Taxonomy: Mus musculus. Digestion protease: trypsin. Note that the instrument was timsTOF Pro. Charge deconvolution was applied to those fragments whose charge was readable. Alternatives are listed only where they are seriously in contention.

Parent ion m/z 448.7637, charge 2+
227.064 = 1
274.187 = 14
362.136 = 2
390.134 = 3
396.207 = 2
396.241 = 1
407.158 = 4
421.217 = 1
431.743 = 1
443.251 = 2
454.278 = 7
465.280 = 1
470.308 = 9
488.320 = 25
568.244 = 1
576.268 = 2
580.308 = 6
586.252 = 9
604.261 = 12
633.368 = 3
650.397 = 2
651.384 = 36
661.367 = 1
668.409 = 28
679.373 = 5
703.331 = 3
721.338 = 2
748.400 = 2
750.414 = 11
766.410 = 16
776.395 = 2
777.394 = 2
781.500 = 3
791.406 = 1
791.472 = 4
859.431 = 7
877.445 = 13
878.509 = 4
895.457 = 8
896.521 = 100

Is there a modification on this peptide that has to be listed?
Yes, specifically hydroxyisobutyrylation on K3.

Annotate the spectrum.
454.278 y4; 668.409 y5 +K[+86.0368]; 781.500 y6 +L; 443.251 b3 +DLK[+86.0368]; 580.308 b4 +H; 679.373 b5 +V; 750.414 b6 +A; 651.384 y5-NH3; 661.367 b5-H2O; 896.521 parent; 465.280 int(LK[+86.0368]H)

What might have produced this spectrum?
1. DLK[+86.0368]HVAK (90%)

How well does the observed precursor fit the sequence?
Against the calculated m/z of 448.7636, the error is +0.1 ppm.